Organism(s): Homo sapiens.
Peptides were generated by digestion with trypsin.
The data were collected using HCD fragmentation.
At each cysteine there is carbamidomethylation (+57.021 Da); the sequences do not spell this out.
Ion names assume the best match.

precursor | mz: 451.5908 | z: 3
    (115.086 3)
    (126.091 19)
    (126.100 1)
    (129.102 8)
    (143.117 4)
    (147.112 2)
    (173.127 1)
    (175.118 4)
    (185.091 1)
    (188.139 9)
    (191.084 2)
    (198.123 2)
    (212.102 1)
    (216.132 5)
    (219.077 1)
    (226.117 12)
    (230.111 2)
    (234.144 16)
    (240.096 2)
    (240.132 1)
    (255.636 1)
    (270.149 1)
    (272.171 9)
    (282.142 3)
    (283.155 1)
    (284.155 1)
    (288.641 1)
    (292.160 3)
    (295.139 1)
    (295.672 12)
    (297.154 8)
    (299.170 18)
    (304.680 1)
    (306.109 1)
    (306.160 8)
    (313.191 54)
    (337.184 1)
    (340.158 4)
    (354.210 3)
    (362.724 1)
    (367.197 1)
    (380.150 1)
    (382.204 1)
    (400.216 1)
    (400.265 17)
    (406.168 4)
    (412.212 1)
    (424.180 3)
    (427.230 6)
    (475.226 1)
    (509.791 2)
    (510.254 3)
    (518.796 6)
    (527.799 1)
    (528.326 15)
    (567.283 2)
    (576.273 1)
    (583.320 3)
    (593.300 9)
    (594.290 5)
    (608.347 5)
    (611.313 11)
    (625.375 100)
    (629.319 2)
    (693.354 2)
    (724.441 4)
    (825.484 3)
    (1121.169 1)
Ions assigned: 143.117 -> a1 | 175.118 -> y1 | 198.123 -> int. PQ-CO | 212.102 -> int. QT-H2O | 226.117 -> int. PQ | 230.111 -> int. QT | 255.636 -> b4-H2O++ | 272.171 -> y2 | 282.142 -> b2-NH3 | 299.170 -> b2 | 304.680 -> y5-NH3++ | 306.160 -> b5-H2O++ | 313.191 -> y5++ | 354.210 -> y6-NH3++ | 362.724 -> y6++ | 400.265 -> y3 | 427.230 -> b3 | 518.796 -> y9-H2O++ | 527.799 -> y9++ | 528.326 -> y4 | 583.320 -> y10-NH3++ | 608.347 -> y5-NH3 | 611.313 -> b5-H2O | 625.375 -> y5 | 629.319 -> b5 | 724.441 -> y6 | 825.484 -> y7
Peptide call: (+42.01)-KQQTTVPQKPR
Certainty: secure
Modified residues: acetylation on the N-terminus
Elemental formula: C58H101N19O18
Monoisotopic mass: 1351.7572 Da
Cleavages seen: 9 of 10
Protein: Polymerase delta-interacting protein 3 (POLDIP3, Q9BY77)
Position in protein: 102-112
Protein's organism: Homo sapiens
Measured neutral mass: 1351.751 Da